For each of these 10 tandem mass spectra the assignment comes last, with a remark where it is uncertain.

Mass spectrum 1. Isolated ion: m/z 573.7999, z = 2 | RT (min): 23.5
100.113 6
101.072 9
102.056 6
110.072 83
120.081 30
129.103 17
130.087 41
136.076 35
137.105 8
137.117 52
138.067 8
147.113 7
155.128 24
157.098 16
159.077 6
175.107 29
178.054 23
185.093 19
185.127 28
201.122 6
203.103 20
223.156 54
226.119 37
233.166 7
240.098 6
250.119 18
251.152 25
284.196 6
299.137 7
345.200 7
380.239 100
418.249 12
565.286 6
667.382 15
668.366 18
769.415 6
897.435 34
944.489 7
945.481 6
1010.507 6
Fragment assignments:
155.128: y(1)
380.239: y(3)
667.382: y(6)
944.489: y(8)
203.103: b(2)
137.117: y(1)-H2O
185.093: b(2)-H2O
299.137: b(3)-H2O
175.107: a(2)
565.286: prec-NH3++
101.072: immonium Q
136.076: immonium Y
Match: TTNYSTVPQK(+8.01)
Confidence: favoured, 70%

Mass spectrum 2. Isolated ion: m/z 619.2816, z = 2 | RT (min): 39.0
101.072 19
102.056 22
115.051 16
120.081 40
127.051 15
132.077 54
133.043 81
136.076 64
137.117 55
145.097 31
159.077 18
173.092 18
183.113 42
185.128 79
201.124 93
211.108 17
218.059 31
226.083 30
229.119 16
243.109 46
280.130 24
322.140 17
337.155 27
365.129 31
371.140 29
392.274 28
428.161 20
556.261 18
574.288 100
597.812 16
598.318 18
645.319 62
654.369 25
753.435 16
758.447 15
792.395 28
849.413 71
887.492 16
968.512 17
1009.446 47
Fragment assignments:
185.128: y(1)
574.288: y(4)
645.319: y(5)
792.395: y(6)
849.413: y(7)
1009.446: y(8)
229.119: b(2)
211.108: b(2)-H2O
371.140: b(3)-H2O
428.161: b(4)-H2O
102.056: a(1)
201.124: a(2)
218.059: int(C(+57.02)G)
365.129: int(C(+57.02)GF)
120.081: immonium F
133.043: immonium C(cam)
136.076: immonium Y
Match: EVC(+57.02)GFAPYER(+10.01)
Confidence: secure, 99%
Calculated monoisotopic mass: 1236.5473 Da; Precursor mass error: +1.1 ppm; Matched intensity: 59%

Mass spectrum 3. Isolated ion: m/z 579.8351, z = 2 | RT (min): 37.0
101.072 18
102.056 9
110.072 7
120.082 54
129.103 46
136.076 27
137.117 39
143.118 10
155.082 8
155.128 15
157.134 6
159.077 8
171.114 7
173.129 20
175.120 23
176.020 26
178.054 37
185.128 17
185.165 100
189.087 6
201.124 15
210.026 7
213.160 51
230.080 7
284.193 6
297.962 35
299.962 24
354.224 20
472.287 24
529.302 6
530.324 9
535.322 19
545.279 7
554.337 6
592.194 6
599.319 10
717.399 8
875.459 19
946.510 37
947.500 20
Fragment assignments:
155.128: y(1)
354.224: y(3)
554.337: y(5)
717.399: y(6)
875.459: y(8)
946.510: y(9)
213.160: b(2)
284.193: b(3)
137.117: y(1)-H2O
185.165: a(2)
101.072: immonium Q
136.076: immonium Y
Match: LVASAYSIAQK(+8.01)
Confidence: secure, 99%
Calculated monoisotopic mass: 1157.6536 Da; Precursor mass error: +1.8 ppm; Matched intensity: 42%

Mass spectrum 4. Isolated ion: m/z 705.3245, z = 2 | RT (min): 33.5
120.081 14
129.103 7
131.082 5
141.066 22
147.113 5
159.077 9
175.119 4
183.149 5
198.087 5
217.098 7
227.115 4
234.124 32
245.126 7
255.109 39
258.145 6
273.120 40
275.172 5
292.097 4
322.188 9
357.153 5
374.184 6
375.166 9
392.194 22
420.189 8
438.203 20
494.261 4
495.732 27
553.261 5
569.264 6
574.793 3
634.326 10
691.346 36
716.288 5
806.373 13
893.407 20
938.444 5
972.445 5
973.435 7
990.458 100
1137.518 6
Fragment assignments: no assignments
Match: no confident match

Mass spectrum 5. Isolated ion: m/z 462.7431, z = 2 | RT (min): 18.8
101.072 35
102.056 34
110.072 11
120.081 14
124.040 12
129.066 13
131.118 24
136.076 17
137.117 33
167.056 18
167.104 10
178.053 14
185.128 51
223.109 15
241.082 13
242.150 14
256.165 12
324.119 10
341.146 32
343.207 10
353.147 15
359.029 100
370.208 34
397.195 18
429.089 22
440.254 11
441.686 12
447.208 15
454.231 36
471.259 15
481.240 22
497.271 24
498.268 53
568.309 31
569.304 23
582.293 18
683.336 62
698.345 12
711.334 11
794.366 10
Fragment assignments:
185.128: y(1)
440.254: y(4)
497.271: y(5)
568.309: y(6)
683.336: y(7)
242.150: b(2)
582.293: b(6)
794.366: y(8)-NH3
397.195: y(8)-H2O++
454.231: prec-NH3++
341.146: int(DAGP)
101.072: immonium Q
Match: IQDAGPASR(+10.01)
Confidence: secure, 99%
Calculated monoisotopic mass: 923.4700 Da; Precursor mass error: +1.8 ppm; Matched intensity: 37%

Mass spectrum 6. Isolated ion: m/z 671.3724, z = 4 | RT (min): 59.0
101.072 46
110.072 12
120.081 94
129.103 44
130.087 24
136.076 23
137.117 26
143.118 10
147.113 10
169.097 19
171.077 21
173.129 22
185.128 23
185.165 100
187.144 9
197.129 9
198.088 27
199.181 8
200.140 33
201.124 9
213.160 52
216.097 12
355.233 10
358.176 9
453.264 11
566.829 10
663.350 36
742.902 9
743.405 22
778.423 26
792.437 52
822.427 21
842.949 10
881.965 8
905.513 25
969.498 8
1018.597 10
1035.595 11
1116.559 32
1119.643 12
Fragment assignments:
185.128: y(1)
355.233: y(3)
792.437: y(7)
905.513: y(8)
453.264: y(8)++
1018.597: y(9)
1119.643: y(10)
213.160: b(2)
185.165: a(2)
169.097: int(PA)
101.072: immonium Q
120.081: immonium F
Match: VIFPAAEDK(+8.01)DQDLITIIGK(+8.01)EDAVR(+10.01)
Confidence: probable, 90%
Calculated monoisotopic mass: 2681.4486 Da; Precursor mass error: +4.4 ppm; Matched intensity: 48%

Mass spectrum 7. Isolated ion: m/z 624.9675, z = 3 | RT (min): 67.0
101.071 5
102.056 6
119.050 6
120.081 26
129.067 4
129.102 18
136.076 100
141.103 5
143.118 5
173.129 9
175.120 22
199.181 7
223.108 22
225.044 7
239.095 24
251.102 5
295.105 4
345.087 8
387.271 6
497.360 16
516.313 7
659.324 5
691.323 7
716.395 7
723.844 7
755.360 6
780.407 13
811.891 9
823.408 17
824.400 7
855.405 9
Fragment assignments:
175.120: y(1)
387.271: y(3)
516.313: y(4)
691.323: y(11)++
755.360: y(12)++
811.891: y(13)++
855.405: y(14)++
251.102: b(2)
659.324: y(11)-CH4SO++
823.408: y(14)-CH4SO++
223.108: a(2)
101.071: immonium Q
102.056: immonium E
136.076: immonium Y
Match: YSLQYYM(+15.99)GLAEELVR and a sodium ion in place of a proton (+21.982 Da), position not fixed by the fragments
Confidence: probable, 90%

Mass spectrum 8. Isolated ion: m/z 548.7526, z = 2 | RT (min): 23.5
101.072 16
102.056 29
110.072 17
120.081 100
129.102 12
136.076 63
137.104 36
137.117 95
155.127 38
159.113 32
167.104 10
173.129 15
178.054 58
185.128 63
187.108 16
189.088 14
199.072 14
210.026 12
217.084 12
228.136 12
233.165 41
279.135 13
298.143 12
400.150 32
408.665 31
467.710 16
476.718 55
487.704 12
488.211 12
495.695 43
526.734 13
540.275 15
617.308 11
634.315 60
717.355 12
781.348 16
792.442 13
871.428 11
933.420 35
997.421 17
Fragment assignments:
185.128: y(1)
634.315: y(5)
781.348: y(6)
997.421: y(8)
187.108: b(2)
717.355: y(6)-CH4SO
933.420: y(8)-CH4SO
298.143: b(3)-H2O
159.113: a(2)
101.072: immonium Q
102.056: immonium E
120.081: immonium F
Match: VSEM(+15.99)SSFQR(+10.01)
Confidence: secure, 99%
Calculated monoisotopic mass: 1095.4894 Da; Precursor mass error: +1.1 ppm; Matched intensity: 36%

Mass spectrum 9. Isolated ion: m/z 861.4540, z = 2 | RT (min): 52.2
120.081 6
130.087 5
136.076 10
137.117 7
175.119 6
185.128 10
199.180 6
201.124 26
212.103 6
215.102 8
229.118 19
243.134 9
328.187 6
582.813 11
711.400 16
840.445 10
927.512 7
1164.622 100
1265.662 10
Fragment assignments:
185.128: y(1)
711.400: y(7)
840.445: y(8)
1164.622: y(11)
582.813: y(11)++
1265.662: y(12)
215.102: b(2)
328.187: b(3)
201.124: int(DI-CO)
212.103: int(PN)
229.118: int(DI)
243.134: int(IE)
Match: VDIETPNLEGTLTGPR(+10.01)
Confidence: probable, 90%
Calculated monoisotopic mass: 1720.8871 Da; Precursor mass error: +3.7 ppm; Matched intensity: 83%

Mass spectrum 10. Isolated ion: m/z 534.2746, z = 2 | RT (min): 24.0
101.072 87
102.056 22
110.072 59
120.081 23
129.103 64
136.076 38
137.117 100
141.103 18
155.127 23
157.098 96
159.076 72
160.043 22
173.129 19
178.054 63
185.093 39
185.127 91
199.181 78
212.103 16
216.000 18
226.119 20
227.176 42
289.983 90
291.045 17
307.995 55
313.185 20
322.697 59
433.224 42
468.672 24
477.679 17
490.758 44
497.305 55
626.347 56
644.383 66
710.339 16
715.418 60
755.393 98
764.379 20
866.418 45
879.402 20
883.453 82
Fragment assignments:
185.127: y(1)
313.185: y(2)
497.305: y(4)
626.347: y(5)
755.393: y(6)
883.453: y(7)
490.758: y(8)++
185.093: b(2)
866.418: y(7)-NH3
433.224: y(7)-H2O++
157.098: a(2)
101.072: immonium Q
102.056: immonium E
Match: SPQEEALQR(+10.01)
Confidence: secure, 99%
Calculated monoisotopic mass: 1066.5283 Da; Precursor mass error: +6.0 ppm; Matched intensity: 41%

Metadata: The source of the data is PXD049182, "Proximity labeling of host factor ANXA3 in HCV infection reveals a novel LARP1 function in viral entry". Recorded for this sample: organism: Homo sapiens; hepatitis C virus; strain: Huh7.5; material: cell lysate streptavidin pull-down; extract: biotinylated proteins, streptavidin enrichment, in-gel trypsin digest. Digestion was done with trypsin. Note that the data were acquired on Q Exactive with HCD fragmentation.